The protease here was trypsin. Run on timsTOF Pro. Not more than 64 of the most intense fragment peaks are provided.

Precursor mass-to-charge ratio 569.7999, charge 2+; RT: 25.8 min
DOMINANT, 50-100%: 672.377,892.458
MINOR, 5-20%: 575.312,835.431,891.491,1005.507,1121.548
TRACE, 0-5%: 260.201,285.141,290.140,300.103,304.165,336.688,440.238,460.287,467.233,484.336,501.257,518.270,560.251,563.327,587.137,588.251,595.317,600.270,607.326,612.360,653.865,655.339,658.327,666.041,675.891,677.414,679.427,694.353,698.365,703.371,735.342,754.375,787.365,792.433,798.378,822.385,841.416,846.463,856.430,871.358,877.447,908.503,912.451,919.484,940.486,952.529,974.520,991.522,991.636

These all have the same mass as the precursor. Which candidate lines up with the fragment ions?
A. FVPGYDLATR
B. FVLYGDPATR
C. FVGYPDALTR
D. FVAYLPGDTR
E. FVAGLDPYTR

Option C. Matched b and y ion counts: 4 for A, 2 for B, 9 for C, 2 for D and 2 for E.

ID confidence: 99%
Peak annotations: 892.458 -> y8; 672.377 -> y6; 835.431 -> y7; 575.312 -> y5; 460.287 -> y4; 336.688 -> y6²⁺; 991.522 -> y9; 655.339 -> y6-NH3; 467.233 -> b4; 304.165 -> b3